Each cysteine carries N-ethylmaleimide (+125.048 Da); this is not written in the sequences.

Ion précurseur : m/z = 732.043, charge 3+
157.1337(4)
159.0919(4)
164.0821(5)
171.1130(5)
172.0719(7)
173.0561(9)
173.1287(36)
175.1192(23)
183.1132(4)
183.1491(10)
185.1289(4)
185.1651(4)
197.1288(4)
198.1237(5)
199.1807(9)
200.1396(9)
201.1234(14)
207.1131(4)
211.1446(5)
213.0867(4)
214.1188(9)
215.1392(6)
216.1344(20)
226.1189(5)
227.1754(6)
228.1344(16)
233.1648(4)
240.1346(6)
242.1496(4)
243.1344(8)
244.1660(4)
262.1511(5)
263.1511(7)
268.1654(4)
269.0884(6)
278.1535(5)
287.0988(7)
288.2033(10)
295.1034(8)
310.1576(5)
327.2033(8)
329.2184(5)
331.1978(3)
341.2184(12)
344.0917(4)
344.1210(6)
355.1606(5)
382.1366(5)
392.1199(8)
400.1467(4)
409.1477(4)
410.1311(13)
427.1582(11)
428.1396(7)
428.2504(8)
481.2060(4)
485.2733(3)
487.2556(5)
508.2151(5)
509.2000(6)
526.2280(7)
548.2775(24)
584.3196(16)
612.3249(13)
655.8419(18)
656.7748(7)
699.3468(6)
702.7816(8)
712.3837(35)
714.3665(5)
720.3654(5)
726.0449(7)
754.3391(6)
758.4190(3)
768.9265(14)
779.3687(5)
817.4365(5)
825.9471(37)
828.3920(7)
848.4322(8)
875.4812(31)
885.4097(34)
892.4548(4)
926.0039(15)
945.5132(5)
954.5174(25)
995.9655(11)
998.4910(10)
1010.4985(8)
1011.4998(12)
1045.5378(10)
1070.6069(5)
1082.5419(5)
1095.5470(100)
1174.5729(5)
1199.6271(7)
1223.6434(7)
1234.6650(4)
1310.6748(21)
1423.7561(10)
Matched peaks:
* 175.1192 = y1+
* 584.3196 = y4+
* 699.3468 = y5+
* 828.3920 = y6+
* 885.4097 = y7+
* 998.4910 = y8+
* 1095.5470 = y9+
* 548.2775 = y9++
* 1223.6434 = y10+
* 612.3249 = y10++
* 1310.6748 = y11+
* 655.8419 = y11++
* 1423.7561 = y12+
* 712.3837 = y12++
* 768.9265 = y13++
* 825.9471 = y14++
* 875.4812 = y15++
* 926.0039 = y16++
* 954.5174 = y17++
* 173.0561 = b2+
* 287.0988 = b3+
* 344.1210 = b4+
* 1010.4985 = b19++
* 817.4365 = y14-NH3++
* 945.5132 = y17-H2O++
* 269.0884 = b3-H2O+
* 427.1582 = b5-H2O+
* 428.1396 = b5-NH3+
* 526.2280 = b6-H2O+
* 754.3391 = b8-NH3+
* 1082.5419 = b11-NH3+
* 726.0449 = precursor-H2O+++
* 171.1130 = internal-IG
* 172.0719 = internal-GN
* 173.1287 = internal-TV-CO
* 183.1132 = internal-TV-H2O
* 183.1491 = internal-PI-CO
* 198.1237 = internal-SK-H2O
* 199.1807 = internal-II-CO
* 200.1396 = internal-NI-CO
* 201.1234 = internal-TV
* 211.1446 = internal-PI
* 214.1188 = internal-VN
* 216.1344 = internal-SK
* 227.1754 = internal-II
* 228.1344 = internal-NI
* 268.1654 = internal-PIG
* 327.2033 = internal-VNI
* 329.2184 = internal-ISK
* 341.2184 = internal-NII
* 428.2504 = internal-TVNI
Suggested sequence: DGNGTVNIISKPIGEDFYVR
Probability: 0.99
Modifications: none; Molecular formula: C97H152N26O32; Bonds covered: 16 of 19; Protein: Disco-interacting protein 2 (DIP2, Q9W0S9); Location: 904-923; Order not shown by the fragments: D1-G2, F17-V19

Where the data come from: The sample was sourced from Drosophila melanogaster. Recorded for this sample: strain: S2R+; material: cells; genotype: control knockdown (lacZ dsRNA). Enzyme used for proteolysis: trypsin. The measurements used Q Exactive Plus as the mass spectrometer and HCD for fragmentation.